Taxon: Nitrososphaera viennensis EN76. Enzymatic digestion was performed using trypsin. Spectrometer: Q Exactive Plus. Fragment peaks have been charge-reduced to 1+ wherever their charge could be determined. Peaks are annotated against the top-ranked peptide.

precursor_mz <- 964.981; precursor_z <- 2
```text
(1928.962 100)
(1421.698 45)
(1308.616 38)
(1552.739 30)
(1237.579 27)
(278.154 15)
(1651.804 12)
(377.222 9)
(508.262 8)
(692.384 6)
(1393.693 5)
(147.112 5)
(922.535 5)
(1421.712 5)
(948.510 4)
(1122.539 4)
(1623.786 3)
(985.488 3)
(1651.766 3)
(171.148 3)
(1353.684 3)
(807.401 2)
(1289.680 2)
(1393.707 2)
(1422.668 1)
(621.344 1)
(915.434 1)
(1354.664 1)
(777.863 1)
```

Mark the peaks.
| m/z | ion |
|---|---|
| 147.112 | y1 |
| 278.154 | y2 |
| 377.222 | y3 |
| 508.262 | y4 |
| 621.344 | y5 |
| 692.384 | y6 |
| 807.401 | y7 |
| 915.434 | y16^2+ |
| 985.488 | b9 |
| 1122.539 | b10 |
| 1237.579 | b11 |
| 1308.616 | b12 |
| 1421.698 | b13 |
| 1552.739 | b14 |
| 1651.804 | b15 |
| 171.148 | a2 |
| 1393.707 | a13 |
| 1928.962 | precursor |

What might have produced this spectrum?
VVDEADRSLHDALMVMK 0.99

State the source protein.
Archaeal thermosome (ths5, A0A060HJE7), residues 388 to 404.

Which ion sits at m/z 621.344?
m/z 621.344 is labelled y5, which refers to the last 5 residues (LMVMK), charge 1+.

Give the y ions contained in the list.
y1, y2, y3, y4, y5, y6, y7 and y16.

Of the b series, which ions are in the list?
b9, b10, b11, b12, b13, b14 and b15.